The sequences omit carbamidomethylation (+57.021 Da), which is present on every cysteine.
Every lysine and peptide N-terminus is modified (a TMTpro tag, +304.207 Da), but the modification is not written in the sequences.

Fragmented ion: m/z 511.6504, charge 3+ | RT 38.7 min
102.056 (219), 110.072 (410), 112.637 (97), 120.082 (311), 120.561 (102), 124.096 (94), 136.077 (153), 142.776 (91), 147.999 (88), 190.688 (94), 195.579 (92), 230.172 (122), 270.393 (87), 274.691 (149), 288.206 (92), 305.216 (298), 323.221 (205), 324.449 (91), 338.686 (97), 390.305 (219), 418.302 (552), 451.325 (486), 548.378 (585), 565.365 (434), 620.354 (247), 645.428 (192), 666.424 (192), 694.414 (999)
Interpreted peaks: immonium E = 102.056, immonium F = 120.082, y2++ = 274.691, whole tag = 305.216, y3++ = 323.221, a1+ = 390.305, b1+ = 418.302, y1+ = 451.325, y2+ = 548.378, b2+ = 565.365, y3+ = 645.428, a3+ = 666.424, b3+ = 694.414
Suggested sequence: IFEPPPPK
Probability: 0.99
Chemical formula: C62[13C]14H119N11[15N]4O17
Theoretical neutral mass: 1531.9259 Da
Precursor error: +2.2 ppm
Share of listed intensity explained: 71%
Bonds covered: 6 of 7
Taxon: Mus musculus
Order taken from the database: none

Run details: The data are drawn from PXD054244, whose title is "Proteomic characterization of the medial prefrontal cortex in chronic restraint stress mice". Organism of origin: Mus musculus. Proteins were cut into peptides with trypsin. Spectra from Orbitrap Fusion Lumos.